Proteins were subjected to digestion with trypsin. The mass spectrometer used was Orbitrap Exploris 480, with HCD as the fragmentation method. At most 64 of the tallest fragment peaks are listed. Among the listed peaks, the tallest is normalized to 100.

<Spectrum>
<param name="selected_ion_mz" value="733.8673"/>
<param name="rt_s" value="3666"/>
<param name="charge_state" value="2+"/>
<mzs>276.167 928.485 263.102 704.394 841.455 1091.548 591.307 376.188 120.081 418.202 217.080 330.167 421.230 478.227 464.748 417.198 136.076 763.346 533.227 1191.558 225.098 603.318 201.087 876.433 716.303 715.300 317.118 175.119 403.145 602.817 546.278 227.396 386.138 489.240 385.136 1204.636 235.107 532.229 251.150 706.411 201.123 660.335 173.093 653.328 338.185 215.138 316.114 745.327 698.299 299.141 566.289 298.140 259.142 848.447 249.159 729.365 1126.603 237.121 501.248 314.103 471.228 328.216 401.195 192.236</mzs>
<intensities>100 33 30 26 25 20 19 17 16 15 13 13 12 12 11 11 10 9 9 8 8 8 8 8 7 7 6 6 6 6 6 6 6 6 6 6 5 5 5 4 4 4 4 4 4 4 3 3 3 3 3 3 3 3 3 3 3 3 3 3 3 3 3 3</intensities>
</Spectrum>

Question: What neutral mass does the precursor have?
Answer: Taking the proton mass 1.00728 off the m/z and then multiplying by 2 gives 1465.720 Da.

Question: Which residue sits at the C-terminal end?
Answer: Arginine (R)

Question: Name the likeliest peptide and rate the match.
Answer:
1) FDLYSHLLSDTR - 99%

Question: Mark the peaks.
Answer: imm. F 120.081, imm. Y 136.076, y1 175.119, int LS 201.123, int SH 225.098, a2 235.107, int HL 251.150, y2-NH3 259.142, b2 263.102, y2 276.167, int SHL 338.185, b3 376.188, int LSDT 417.198, y7 2+ 421.230, y8 2+ 464.748, y4 478.227, int LYSH 501.248, y9 2+ 546.278, y5 591.307, y10 2+ 602.817, y10 2+ iso1 603.318, y11 2+ 660.335, y6 704.394, b6-H2O 745.327, b6 763.346, y7 841.455, b7 876.433, y8 928.485, y9 1091.548, b10 1191.558, y10 1204.636